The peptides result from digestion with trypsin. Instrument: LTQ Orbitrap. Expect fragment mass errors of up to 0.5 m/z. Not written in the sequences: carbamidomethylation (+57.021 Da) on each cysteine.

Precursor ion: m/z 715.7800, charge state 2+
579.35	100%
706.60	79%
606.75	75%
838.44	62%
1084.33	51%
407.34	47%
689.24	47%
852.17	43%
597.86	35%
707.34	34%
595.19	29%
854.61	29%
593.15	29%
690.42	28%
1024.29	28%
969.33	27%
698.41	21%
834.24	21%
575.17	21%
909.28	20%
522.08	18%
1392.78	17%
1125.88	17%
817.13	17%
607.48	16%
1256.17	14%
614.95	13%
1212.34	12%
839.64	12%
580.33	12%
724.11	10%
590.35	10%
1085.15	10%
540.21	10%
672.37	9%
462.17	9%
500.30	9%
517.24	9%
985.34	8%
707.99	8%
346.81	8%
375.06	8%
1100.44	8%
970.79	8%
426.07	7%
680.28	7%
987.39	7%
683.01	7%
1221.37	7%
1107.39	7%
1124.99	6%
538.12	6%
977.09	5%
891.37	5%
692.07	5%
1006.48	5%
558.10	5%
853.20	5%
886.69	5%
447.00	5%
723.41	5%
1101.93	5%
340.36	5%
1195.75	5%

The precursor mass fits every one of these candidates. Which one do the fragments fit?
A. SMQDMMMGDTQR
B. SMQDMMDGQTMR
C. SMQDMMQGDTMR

Pick C, SMQDMMQGDTMR.

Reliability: 0.99
Peak labels:
ion	m/z
y3 +TMR	407.34
y4 +D	522.08
y5 +G	579.35
y6 +Q	707.34
y7 +M	838.44
y8 +M	969.33
y9 +D	1084.33
y10 +Q	1212.34
y10++	606.75
y11++ +M	672.37
b4	462.17
b5 +M	593.15
b6 +M	724.11
b7 +Q	852.17
b8 +G	909.28
b9 +D	1024.29
b11 +TM	1256.17
y10-H2O++	597.86
b5-H2O	575.17
b7-H2O	834.24
b8-H2O	891.37
b9-H2O	1006.48
b10-H2O	1107.39
prec-H2O++	706.60
y5 iso1	580.33
b7 iso1	853.20
y9 iso1	1085.15